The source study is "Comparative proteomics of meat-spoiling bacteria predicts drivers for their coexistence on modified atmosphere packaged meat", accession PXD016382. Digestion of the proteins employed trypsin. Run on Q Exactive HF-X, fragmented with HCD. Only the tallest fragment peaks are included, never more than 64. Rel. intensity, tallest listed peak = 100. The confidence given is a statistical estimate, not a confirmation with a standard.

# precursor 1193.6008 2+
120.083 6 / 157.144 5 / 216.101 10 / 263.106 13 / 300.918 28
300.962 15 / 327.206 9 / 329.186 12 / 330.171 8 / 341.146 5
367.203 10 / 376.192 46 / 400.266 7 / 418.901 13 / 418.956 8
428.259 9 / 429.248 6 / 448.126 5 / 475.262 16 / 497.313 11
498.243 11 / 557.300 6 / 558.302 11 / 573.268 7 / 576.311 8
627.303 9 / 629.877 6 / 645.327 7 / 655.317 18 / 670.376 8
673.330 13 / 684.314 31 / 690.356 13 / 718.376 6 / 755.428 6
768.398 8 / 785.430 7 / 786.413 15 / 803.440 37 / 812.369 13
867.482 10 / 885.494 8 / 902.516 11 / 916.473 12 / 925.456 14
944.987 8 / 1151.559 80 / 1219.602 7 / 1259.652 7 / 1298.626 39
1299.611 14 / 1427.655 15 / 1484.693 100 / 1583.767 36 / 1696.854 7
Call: FDLVTNLVGEFPELQGEMGYK - 0.99
PTMs: none
Chemical formula: C109H164N24O34S
Calculated mass: 2385.1562 Da
Error: +12.9 ppm
Explained intensity: 71%
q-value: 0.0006
From protein: Glycine--tRNA ligase beta subunit (glyS, A0A1D2LCX4)
Order not shown by the fragments: F1-D2, P12-E13, G16-E17, G19-K21
Fragment matches:
* 367.203 = y3 +GYK
* 498.243 = y4 +M
* 684.314 = y6 +GE
* 812.369 = y7 +Q
* 925.456 = y8 +L
* 1151.559 = y10 +PE
* 1298.626 = y11 +F
* 1427.655 = y12 +E
* 1484.693 = y13 +G
* 1583.767 = y14 +V
* 1696.854 = y15 +L
* 263.106 = b2 +FD
* 376.192 = b3 +L
* 475.262 = b4 +V
* 576.311 = b5 +T
* 690.356 = b6 +N
* 803.440 = b7 +L
* 902.516 = b8 +V
* 558.302 = b5-H2O
* 673.330 = b6-NH3
* 785.430 = b7-H2O
* 786.413 = b7-NH3
* 885.494 = b8-NH3
* 216.101 = int. TN
* 327.206 = int. NLV
* 329.186 = int. TNL
* 428.259 = int. LVTN
* 120.083 = Imm-F